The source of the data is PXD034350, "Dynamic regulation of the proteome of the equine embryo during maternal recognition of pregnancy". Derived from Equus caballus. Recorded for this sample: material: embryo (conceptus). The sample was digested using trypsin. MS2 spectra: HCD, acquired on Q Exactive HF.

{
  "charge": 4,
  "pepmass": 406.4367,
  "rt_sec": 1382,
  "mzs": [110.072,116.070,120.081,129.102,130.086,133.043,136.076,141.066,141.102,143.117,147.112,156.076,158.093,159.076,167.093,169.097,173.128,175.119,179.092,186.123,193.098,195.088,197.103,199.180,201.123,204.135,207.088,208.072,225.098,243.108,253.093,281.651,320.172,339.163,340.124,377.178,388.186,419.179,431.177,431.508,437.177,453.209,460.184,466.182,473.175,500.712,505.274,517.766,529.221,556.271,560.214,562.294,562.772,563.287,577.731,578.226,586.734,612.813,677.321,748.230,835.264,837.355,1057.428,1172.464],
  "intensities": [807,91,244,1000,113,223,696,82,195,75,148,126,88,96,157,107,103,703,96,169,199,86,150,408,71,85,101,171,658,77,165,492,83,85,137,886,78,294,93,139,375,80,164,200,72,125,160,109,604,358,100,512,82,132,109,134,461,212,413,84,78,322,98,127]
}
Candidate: LISHN[Deamidated]GYC[Carbamidomethyl]DGKSDR
P(correct): 0.99
Chemical formula: C66H103N21O25S; Cleavages seen: 10 of 13; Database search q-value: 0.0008; Precursor neutral mass: 1621.718 Da
Interpreted peaks:
  175.119 y(1)
  377.178 y(3)
  505.274 y(4)
  169.097 y(4)^3
  562.294 y(5)
  281.651 y(5)^2
  677.321 y(6)
  339.163 y(6)^2
  837.355 y(7)
  419.179 y(7)^2
  500.712 y(8)^2
  1057.428 y(9)
  529.221 y(9)^2
  1172.464 y(10)
  586.734 y(10)^2
  437.177 y(11)^3
  158.093 y(1)-17
  577.731 y(10)-18^2
  578.226 y(10)-17^2
  199.180 a(2)
  173.128 int(IS-28)
  186.123 int(GK)
  197.103 int(SH-28)
  201.123 int(IS)
  207.088 int(SH-18)
  225.098 int(SH)
  253.093 int(HN[Deamidated])
  340.124 int(SHN[Deamidated])
  453.209 int(ISHN[Deamidated])
  473.175 int(HN[Deamidated]GY)
  110.072 immonium H
  133.043 immonium C(cam)
  136.076 immonium Y